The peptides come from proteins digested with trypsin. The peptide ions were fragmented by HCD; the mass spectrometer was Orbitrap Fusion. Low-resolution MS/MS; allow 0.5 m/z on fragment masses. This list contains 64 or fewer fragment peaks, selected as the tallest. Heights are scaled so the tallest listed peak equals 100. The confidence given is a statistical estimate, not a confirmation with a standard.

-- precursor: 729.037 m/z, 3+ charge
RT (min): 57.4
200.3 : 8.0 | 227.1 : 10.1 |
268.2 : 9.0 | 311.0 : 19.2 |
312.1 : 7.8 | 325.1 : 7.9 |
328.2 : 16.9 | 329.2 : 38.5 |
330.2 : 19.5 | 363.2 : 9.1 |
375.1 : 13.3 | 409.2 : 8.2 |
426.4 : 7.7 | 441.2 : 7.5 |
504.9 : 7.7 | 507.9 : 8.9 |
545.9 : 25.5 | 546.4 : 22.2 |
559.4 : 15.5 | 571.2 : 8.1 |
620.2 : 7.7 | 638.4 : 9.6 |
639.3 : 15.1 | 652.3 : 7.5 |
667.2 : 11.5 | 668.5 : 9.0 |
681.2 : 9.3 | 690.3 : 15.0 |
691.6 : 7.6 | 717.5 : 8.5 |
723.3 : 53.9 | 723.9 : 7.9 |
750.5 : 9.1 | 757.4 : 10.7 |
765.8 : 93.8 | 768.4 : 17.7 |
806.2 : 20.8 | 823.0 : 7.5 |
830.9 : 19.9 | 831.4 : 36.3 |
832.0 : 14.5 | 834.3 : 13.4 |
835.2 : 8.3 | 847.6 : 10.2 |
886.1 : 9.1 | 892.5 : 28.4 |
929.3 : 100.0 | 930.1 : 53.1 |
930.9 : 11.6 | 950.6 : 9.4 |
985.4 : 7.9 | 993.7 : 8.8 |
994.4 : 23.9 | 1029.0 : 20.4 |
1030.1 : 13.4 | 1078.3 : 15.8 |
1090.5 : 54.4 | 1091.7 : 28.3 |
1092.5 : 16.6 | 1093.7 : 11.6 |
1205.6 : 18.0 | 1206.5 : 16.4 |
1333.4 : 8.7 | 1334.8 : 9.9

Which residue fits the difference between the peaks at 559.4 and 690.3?
The spacing comes out at 130.9. That corresponds to methionine (M), residue mass 131.0.

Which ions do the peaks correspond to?
y17(2+) = 929.3 | y14(2+) = 765.8 | y10 = 1090.5 | parent-H2O(3+) = 723.3 | b3 = 329.2 | y15(2+) = 831.4 | y8 = 892.5 | y10(2+) = 545.9 | y19(2+) = 1029.0 | y11 = 1205.6 | y11 13C = 1206.5 | y5 = 559.4 | b6-NH3 = 639.3 | y6 = 690.3 | y3 = 375.1 | y12(2+) = 667.2 | b12-H2O(2+) or b6-H2O = 638.4 | y18(2+) = 993.7 | b4-NH3 = 409.2 | b2 = 200.3 | b4 = 426.4

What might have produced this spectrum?
QAEPVMPVKDPTSDMAIISR (confidence 0.99)

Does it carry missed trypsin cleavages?
1: after K9.

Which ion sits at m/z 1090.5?
It is y10 at m/z 1090.5: the last 10 residues (PTSDMAIISR), charge 1+.

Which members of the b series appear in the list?
b2, b3 and b4.